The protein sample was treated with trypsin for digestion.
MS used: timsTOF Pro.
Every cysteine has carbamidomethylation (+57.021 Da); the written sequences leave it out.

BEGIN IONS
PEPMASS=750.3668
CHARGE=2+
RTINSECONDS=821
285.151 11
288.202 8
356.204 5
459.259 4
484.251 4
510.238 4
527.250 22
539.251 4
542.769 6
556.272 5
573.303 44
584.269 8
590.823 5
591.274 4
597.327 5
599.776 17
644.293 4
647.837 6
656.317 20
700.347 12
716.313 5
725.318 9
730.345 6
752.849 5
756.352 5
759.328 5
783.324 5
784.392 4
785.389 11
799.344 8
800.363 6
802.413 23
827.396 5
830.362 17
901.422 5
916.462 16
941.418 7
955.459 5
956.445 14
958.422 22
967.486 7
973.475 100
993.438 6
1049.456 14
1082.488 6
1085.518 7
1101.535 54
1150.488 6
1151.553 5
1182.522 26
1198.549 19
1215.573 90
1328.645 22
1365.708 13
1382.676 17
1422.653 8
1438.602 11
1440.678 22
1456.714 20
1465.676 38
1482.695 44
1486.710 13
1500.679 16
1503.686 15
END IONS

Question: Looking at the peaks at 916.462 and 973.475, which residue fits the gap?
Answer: The residue mass of glycine (G) is 57.021, which matches the gap of 57.013.

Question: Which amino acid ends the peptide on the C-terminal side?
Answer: R, arginine.

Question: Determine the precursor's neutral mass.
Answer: 1498.719 Da, obtained as 2 × (m/z − 1.00728).

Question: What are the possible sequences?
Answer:
1) (+43.01)-GAINQGNTQNGNIR	90%

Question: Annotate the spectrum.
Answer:
m/z 285.151: b3+
m/z 288.202: y2+
m/z 459.259: y4+
m/z 510.238: b5-NH3+
m/z 527.250: b5+
m/z 542.769: y10-NH3++
m/z 556.272: y5-NH3+
m/z 573.303: y5+
m/z 584.269: b6+
m/z 599.776: y11-NH3++
m/z 656.317: y12-NH3++
m/z 700.347: y13++
m/z 784.392: y7-H2O+
m/z 785.389: y7-NH3+
m/z 799.344: b8+
m/z 802.413: y7+
m/z 916.462: y8+
m/z 955.459: y9-H2O+
m/z 956.445: y9-NH3+
m/z 973.475: y9+
m/z 1101.535: y10+
m/z 1198.549: y11-NH3+
m/z 1215.573: y11+
m/z 1328.645: y12+
m/z 1382.676: y13-NH3+

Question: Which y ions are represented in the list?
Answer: y2, y4, y5, y7, y8, y9, y10, y11, y12 and y13.

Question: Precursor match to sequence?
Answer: Error in ppm: -3.1 (calculated m/z 750.3691).

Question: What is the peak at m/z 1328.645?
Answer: The peak at m/z 1328.645 is assigned to y12+, which represents the last 12 residues (INQGNTQNGNIR), charge 1+.